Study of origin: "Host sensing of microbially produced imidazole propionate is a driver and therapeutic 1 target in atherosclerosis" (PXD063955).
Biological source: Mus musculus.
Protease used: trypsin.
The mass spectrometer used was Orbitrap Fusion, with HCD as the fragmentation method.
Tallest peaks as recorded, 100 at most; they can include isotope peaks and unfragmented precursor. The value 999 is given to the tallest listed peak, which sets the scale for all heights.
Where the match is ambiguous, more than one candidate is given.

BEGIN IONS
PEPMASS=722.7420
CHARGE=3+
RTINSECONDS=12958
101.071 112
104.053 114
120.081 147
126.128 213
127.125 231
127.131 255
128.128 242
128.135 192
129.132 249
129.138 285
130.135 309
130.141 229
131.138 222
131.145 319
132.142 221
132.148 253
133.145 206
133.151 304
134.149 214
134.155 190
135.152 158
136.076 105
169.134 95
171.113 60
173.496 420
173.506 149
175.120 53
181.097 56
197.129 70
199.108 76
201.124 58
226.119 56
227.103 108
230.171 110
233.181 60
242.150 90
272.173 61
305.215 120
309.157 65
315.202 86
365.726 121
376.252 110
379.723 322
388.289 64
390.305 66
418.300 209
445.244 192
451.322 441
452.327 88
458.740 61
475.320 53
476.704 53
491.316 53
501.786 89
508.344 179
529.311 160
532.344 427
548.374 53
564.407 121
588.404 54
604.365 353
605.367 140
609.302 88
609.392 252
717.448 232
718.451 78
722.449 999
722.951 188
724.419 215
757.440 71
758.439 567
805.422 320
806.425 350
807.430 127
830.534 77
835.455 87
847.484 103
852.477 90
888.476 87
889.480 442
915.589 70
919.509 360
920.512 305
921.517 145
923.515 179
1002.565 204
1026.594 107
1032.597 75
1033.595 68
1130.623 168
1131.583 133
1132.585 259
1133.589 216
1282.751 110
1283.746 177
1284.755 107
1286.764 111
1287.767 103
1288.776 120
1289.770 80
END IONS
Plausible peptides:
1. (tmtpro)-LNPEMLQIAQDTGK(tmtpro) [99%]
Chemical formula: C82[13C]14H162N20[15N]4O29S | Monoisotopic mass: 2165.2011 Da | Intensity explained: 48% | Backbone bonds with an ion: 12 of 13
Assigned peaks:
immonium Q 101.071
immonium M 104.053
reporter ion 126.128
reporter ion 127.125
reporter ion 127.131
reporter ion 128.128
reporter ion 128.135
reporter ion 129.132
reporter ion 129.138
reporter ion 130.135
reporter ion 130.141
reporter ion 131.138
reporter ion 131.145
reporter ion 132.142
reporter ion 132.148
reporter ion 133.145
reporter ion 133.151
reporter ion 134.149
reporter ion 134.155
reporter ion 135.152
tag ion 305.215
a1 390.305
b1 418.300
y1 451.322
y1 M+1 452.327
y2-NH3 491.316
y2 508.344
b2 532.344
y3 609.392
y4 724.419
b4 758.439
y5-NH3 835.455
y5 852.477
b5 889.480
y6 923.515
b6 1002.565
b7 1130.623